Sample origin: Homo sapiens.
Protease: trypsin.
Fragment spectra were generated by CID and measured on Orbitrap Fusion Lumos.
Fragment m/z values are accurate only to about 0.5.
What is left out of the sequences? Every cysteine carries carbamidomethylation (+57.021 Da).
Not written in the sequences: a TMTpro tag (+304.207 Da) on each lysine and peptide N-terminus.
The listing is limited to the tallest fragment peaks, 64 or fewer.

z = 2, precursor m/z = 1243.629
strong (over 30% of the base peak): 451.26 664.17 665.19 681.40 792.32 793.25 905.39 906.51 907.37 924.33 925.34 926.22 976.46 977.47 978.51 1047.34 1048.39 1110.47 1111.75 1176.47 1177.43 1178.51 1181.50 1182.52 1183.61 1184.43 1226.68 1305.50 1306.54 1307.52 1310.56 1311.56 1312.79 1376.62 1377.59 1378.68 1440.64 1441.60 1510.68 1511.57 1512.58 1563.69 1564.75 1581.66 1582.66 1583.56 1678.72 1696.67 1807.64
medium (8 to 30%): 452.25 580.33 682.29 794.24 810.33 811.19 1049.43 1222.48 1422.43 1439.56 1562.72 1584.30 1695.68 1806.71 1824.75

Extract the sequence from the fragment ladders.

A precursor at m/z 1243.629 with charge 2+ means a neutral mass of 2485.243 Da.

Start at 19.018 (water plus a proton) and follow the y series from the C-terminus:
y1 451.26: +432.24 = K(+304.21)
y2 580.33: +129.07 = E
y3 681.40: +101.07 = T
y4 810.33: +128.93 = E
y5 924.33: +114.00 = N
y6 1110.47: +186.14 = W
y7 1181.50: +71.03 = A
y8 1310.56: +129.06 = E
y9 1439.56: +129.00 = E
y10 1510.68: +71.12 = A
y11 1581.66: +70.98 = A
Last y -> MH+ (whole peptide): 904.59 = an unassigned stretch

Starting from a proton (1.007), the b series reads from the N-terminus:
b 664.17: +663.16 = an unassigned stretch
b 792.32: +128.15 = Q
b 905.39: +113.07 = L/I
b 976.46: +71.07 = A
b 1047.34: +70.88 = A
b 1176.47: +129.13 = E
b 1305.50: +129.03 = E
b 1376.62: +71.12 = A
b 1562.72: +186.10 = W

Together the steps give {663.16}QLAAEEAWNETEK, with each open stretch written as its mass. Each L may be isoleucine.

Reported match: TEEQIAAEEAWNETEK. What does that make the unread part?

(tmtpro)-TEE weighs 663.340, for the gap of 663.16.
Peptide mass: 2485.247 Da (calculated).

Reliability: 99%
What each peak is: y1+ at 451.26, y2+ at 580.33, b3+ at 664.17, y3+ at 681.40, b4+ at 792.32, b4+ M+1 at 793.25, y4+ at 810.33, b5+ at 905.39, y5+ at 924.33, b6+ at 976.46, b7+ at 1047.34, y6+ at 1110.47, b8+ at 1176.47, y7+ at 1181.50, b9+ at 1305.50, y8+ at 1310.56, b10+ at 1376.62, y9+ at 1439.56, y10+ at 1510.68, b11+ at 1562.72, y11+ at 1581.66